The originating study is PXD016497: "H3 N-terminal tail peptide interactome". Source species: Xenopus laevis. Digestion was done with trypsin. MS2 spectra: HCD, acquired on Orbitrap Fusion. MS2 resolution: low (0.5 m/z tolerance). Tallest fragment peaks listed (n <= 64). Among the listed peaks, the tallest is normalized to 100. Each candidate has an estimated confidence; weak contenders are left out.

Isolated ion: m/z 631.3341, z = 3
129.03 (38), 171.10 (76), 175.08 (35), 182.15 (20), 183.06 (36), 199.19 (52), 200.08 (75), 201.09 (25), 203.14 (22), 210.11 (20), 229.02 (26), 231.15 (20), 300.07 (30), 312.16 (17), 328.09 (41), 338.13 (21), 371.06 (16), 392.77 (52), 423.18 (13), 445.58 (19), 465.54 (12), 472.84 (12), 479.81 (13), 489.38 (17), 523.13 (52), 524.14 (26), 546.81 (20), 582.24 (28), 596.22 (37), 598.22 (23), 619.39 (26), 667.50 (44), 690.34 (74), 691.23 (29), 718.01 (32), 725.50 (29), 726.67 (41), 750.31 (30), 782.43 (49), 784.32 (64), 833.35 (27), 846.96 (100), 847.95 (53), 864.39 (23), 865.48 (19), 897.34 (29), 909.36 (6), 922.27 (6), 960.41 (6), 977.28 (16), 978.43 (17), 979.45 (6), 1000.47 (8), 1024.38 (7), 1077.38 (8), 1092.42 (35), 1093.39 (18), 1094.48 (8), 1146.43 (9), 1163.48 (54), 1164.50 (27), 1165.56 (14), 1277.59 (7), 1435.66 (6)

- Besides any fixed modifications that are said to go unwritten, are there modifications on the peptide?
  No.

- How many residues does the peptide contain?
  17 residues long.

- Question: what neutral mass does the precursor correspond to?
  With 1.00728 as the proton mass, (m/z − 1.00728) × 3 = 1890.980 Da.

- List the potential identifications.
  1. QVTESALADLNNIGKYR (confident)

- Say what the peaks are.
  y1 175.08
a2 200.08
y2 338.13
y8²⁺ 489.38
y4 523.13
y9²⁺ 546.81
y10²⁺ 582.24
b6-H2O 598.22
y13²⁺ 718.01
y6 750.31
y14²⁺ 782.43
y15²⁺ 833.35
y7 864.39
b9-H2O 897.34
y8-NH3 960.41
y9 1092.42
y9 13C 1093.39
y10-NH3 1146.43
y10 1163.48
y10 13C 1164.50

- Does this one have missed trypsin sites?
  Total missed: 1 (after K15).

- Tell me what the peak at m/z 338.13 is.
  The annotation at m/z 338.13 is y2, which stands for the last 2 residues (YR), charge 1+.

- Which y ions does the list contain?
  y1, y2, y4, y6, y7, y8, y9, y10, y13, y14 and y15.